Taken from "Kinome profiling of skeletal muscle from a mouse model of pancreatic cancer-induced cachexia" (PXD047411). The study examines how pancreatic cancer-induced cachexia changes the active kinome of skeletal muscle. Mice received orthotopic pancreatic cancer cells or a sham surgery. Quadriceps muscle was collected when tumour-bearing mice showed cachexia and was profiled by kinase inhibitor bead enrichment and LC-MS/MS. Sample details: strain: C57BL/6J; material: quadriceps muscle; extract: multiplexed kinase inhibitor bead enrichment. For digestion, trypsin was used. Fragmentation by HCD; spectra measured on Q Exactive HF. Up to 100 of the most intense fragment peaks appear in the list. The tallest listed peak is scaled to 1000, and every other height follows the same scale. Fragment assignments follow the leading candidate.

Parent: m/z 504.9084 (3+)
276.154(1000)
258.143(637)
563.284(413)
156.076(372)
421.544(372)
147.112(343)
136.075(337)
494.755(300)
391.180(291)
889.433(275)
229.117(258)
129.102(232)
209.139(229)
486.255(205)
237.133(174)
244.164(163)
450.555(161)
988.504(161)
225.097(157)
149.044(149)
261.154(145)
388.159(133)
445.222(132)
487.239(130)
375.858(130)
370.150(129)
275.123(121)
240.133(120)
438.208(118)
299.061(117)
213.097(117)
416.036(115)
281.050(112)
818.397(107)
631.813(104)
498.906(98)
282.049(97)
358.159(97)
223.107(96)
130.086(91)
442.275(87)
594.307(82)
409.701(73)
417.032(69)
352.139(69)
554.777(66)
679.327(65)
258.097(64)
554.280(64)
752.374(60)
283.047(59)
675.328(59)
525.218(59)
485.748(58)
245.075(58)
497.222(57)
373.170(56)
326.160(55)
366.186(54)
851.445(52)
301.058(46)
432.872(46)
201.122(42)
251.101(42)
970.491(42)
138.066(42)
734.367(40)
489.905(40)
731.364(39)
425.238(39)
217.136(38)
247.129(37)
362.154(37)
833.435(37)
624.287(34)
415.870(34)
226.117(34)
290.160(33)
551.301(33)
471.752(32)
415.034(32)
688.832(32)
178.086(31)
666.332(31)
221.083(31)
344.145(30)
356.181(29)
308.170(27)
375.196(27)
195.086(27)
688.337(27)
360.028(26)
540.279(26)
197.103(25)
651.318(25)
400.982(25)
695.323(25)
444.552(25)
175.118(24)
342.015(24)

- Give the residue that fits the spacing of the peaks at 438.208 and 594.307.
  gap=156.099; residue=arginine (R); residue mass=156.101

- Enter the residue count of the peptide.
  It contains 13 residues.

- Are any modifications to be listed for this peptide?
  No.

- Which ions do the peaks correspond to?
  m/z 156.076: y1
m/z 213.097: y2
m/z 438.208: y4
m/z 594.307: y5
m/z 731.364: y6
m/z 366.186: y6^2
m/z 818.397: y7
m/z 409.701: y7^2
m/z 889.433: y8
m/z 445.222: y8^2
m/z 988.504: y9
m/z 494.755: y9^2
m/z 563.284: y10^2
m/z 375.858: y10^3
m/z 631.813: y11^2
m/z 421.544: y11^3
m/z 675.328: y12^2
m/z 450.555: y12^3
m/z 251.101: b2
m/z 388.159: b3
m/z 525.218: b4
m/z 624.287: b5
m/z 695.323: b6
m/z 679.327: b12^2
m/z 138.066: y1-18
m/z 195.086: y2-18
m/z 970.491: y9-18
m/z 485.748: y9-18^2
m/z 554.280: y10-18^2
m/z 554.777: y10-17^2
m/z 370.150: b3-18
m/z 223.107: a2
m/z 497.222: a4
m/z 498.906: parent-18^3
m/z 240.133: VAS-18 internal
m/z 258.143: VAS internal
m/z 308.170: HVA internal
m/z 344.145: SHH-18 internal
m/z 362.154: SHH internal
m/z 136.075: Y immonium

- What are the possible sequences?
  YSHHVASHRPQGH
Estimated probability: 99%